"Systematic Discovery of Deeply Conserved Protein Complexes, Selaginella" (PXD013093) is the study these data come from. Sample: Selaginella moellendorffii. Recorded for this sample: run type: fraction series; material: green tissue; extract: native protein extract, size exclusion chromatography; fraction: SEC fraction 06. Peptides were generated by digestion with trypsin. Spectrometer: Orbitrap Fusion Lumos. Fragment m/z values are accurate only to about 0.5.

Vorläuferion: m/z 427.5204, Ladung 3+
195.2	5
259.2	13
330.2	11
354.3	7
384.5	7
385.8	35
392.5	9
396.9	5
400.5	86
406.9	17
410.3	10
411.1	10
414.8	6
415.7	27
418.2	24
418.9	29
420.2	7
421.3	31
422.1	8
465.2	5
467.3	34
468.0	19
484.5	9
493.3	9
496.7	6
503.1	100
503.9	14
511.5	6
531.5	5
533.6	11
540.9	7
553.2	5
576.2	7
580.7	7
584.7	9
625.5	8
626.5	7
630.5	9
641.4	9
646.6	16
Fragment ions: y6^2 385.8 | y7^2 467.3 | y8^2 503.1 | y9^2 576.2 | b2-H2O 259.2
Interpretation: EM(ox)AYDEEHIK
Conf.: 99%
Cleavages seen: 4 of 9 | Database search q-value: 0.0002 | Precursor neutral mass: 1279.539 Da